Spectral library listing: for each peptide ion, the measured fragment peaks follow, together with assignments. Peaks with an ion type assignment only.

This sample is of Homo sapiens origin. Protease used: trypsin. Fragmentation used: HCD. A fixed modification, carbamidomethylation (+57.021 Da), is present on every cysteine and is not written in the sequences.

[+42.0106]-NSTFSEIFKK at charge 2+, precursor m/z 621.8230
- 999.543 999 y(8)+
- 898.493 992 y(7)+
- 751.431 745 y(6)+
- 226.080 611 b(2)-H2O+
- 276.168 467 internal-FK
- 422.272 411 y(3)+
- 275.206 363 y(2)+
- 327.126 359 b(3)-H2O+
- 535.352 229 y(4)+
- 330.163 139 internal-SEI
- 244.090 137 b(2)+
- 613.304 117 p-NH3++
- 157.059 109 b(1)+
- 221.126 108 internal-TF-CO
- 477.230 107 internal-FSEI
- 1086.563 102 y(9)+
- 171.075 98 internal-ST-H2O
- 664.397 97 y(5)+
- 216.096 82 a(2)+
- 543.784 80 y(9)++
- 217.078 79 internal-SE
- 189.086 78 internal-ST
- 364.148 75 internal-FSE
- 249.120 74 internal-TF
- 199.070 73 internal-SE-H2O
Confidence: 99%

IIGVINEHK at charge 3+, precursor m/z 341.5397
- 129.103 999 y(1)-H2O+
- 199.182 612 a(2)+
- 640.345 582 y(5)+
- 527.260 400 y(4)+
- 110.072 357 H immonium
- 796.436 313 y(7)+
- 284.173 283 y(2)+
- 147.114 262 y(1)+
- 130.087 194 y(1)-NH3+
- 398.721 146 y(7)++
- 320.676 145 y(5)++
- 157.098 137 internal-GV
- 266.163 122 y(2)-H2O+
- 171.114 104 internal-IG
- 227.177 103 b(2)+
- 510.233 91 y(4)-NH3+
- 381.153 87 internal-NEH
- 413.217 81 y(3)+
- 622.336 80 y(5)-H2O+
- 207.114 72 y(3)++
- 395.206 72 y(3)-H2O+
- 494.238 72 internal-INEH
- 143.119 69 internal-IG-CO
- 270.182 68 internal-IGV
- 739.416 64 y(6)+
- 267.110 53 internal-EH
- 102.056 53 E immonium
- 284.198 47 b(3)+
- 249.100 44 internal-EH-H2O
- 370.211 44 y(6)++
- 623.319 43 y(5)-NH3+
Confidence: 99%